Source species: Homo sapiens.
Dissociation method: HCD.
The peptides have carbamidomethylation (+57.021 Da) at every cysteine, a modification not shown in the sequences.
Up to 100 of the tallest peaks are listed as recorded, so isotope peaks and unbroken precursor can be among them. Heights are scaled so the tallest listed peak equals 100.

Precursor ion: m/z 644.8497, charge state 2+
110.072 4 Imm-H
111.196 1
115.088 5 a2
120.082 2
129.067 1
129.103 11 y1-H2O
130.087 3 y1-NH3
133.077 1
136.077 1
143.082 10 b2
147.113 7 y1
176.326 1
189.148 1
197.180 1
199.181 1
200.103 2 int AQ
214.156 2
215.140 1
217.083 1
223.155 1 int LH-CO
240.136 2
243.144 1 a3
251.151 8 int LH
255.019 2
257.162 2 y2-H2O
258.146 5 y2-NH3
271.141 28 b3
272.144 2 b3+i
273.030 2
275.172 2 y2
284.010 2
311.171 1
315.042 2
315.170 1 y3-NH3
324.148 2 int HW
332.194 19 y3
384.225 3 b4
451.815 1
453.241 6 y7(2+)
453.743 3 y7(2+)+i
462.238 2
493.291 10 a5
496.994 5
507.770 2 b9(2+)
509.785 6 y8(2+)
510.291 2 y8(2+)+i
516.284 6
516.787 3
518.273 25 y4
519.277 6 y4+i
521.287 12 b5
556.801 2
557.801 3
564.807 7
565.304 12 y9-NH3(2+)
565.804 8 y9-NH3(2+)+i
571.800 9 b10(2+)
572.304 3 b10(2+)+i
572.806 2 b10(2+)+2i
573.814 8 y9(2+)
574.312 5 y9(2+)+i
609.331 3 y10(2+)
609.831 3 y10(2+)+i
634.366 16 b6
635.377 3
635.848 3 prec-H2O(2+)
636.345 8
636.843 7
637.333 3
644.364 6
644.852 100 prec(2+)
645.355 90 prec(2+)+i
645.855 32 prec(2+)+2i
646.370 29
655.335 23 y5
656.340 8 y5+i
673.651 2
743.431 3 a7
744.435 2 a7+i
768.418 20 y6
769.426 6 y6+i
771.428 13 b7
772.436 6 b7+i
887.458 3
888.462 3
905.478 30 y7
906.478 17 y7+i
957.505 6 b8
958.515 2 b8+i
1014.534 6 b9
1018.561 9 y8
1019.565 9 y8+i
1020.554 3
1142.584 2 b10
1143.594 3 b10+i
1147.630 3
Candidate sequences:
1. AAQLHLHWGQK (confidence 0.99)
Mods: none; Calculated mass: 1287.6836 Da; Precursor mass error: +0.9 ppm; Bonds covered: 10 of 10; From protein: Carbonic anhydrase 14 (CA14, Q9ULX7); Protein positions: 105-115; Order not shown by the fragments: none